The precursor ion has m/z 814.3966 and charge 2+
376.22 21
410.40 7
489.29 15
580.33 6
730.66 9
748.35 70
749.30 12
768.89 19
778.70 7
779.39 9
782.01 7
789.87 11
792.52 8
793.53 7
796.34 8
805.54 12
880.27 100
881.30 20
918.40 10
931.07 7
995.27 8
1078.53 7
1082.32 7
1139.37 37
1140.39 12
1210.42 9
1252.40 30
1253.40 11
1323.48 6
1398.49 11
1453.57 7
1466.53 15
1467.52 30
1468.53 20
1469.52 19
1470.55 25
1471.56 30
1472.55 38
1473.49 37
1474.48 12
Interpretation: (+304.21)-AIGSDGLC(+57.02)C(+57.02)QSR
P(correct): 99%
Modified residues: a TMTpro tag on the N-terminus, carbamidomethylation on C8 and carbamidomethylation on C9; Chemical formula: C58[13C]7H111N19[15N]2O23S2; Mass error: +0.5 ppm; Explained intensity: 51%; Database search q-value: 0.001; Protein match: ATP-dependent RNA helicase DDX1 (DDX1, Q92499); Organism: Homo sapiens; Cleavage: one end was not made by the enzyme; Residues whose order the peaks leave open: G6-L7, C9-S11
Peak identities:
m/z 880.27: y7
m/z 995.27: y8
m/z 1082.32: y9
m/z 1139.37: y10
m/z 1252.40: y11
m/z 376.22: b1
m/z 489.29: b2
m/z 748.35: b5
m/z 918.40: b7
m/z 1078.53: b8
m/z 1453.57: b11
m/z 805.54: precursor-H2O^2
m/z 749.30: b5 M+1
m/z 881.30: y7 M+1
m/z 1140.39: y10 M+1
m/z 1253.40: y11 M+1

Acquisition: The sample is from Homo sapiens. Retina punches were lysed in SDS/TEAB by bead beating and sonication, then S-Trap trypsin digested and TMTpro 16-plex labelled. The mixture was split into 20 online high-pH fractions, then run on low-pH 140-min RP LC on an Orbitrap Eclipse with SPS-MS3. Recorded for this sample: material: retina (macular punch inferior to fovea); mixed in multiplex: post-mortem interval 12 h and 18 h, 7 donors; fraction: high pH fraction 20% acetonitrile. Protease for the digest: trypsin. Fragmentation by CID; spectra measured on Orbitrap Eclipse. Fragment m/z values are accurate only to about 0.5.